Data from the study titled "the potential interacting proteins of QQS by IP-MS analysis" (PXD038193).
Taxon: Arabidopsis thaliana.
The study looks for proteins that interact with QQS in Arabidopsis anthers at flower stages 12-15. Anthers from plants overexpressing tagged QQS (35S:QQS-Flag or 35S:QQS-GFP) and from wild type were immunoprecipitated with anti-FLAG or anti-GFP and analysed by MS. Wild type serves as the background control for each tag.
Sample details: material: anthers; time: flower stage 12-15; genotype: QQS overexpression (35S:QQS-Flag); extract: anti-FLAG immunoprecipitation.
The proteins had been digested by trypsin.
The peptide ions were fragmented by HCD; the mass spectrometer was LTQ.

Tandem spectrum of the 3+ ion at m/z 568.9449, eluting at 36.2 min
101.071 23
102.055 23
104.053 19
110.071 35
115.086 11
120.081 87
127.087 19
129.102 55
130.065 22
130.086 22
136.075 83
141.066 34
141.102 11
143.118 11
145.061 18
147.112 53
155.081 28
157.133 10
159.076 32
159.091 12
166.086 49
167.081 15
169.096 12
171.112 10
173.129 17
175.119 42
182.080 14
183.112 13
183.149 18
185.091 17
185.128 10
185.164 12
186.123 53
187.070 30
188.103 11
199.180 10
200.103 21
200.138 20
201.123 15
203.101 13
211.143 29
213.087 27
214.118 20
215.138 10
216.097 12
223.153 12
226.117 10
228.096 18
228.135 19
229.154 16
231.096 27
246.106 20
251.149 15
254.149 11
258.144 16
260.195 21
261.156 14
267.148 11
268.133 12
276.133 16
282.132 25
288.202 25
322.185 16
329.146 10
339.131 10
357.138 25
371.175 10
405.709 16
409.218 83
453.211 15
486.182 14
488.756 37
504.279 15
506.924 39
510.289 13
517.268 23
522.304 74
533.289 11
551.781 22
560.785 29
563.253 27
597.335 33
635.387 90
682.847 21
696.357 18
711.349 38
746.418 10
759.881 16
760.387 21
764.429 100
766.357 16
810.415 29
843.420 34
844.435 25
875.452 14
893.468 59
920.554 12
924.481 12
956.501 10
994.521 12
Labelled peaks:
* 147.112 = y1+
* 260.195 = y2+
* 510.289 = y4+
* 696.357 = y6+
* 843.420 = y7+
* 956.501 = y8+
* 682.847 = y12++
* 711.349 = y13++
* 759.881 = y14++
* 506.924 = y14+++
* 187.070 = b2+
* 129.102 = y1-H2O+
* 130.086 = y1-NH3+
* 159.076 = a2+
* 329.146 = int(GPSS)
* 563.253 = int(PGPSSH)
* 110.071 = imm. H
* 120.081 = imm. F
* 136.075 = imm. Y
* 760.387 = y14++ isotope
Possible identities:
1. ADPGPSSHIFADYSLK - secure
Mods: none
Theoretical neutral mass: 1703.8155 Da
Error: -1.5 ppm
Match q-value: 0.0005
Probably co-isolated: SGTEELLSFR (2+, m/z 569.79): b2+ 145.061, y1+ 175.119, b3+ 246.106, y2+ 322.185, y3+ 409.218, y4+ 522.304, y5+ 635.387, y6+ 764.429, y7+ 893.468, y8+ 994.521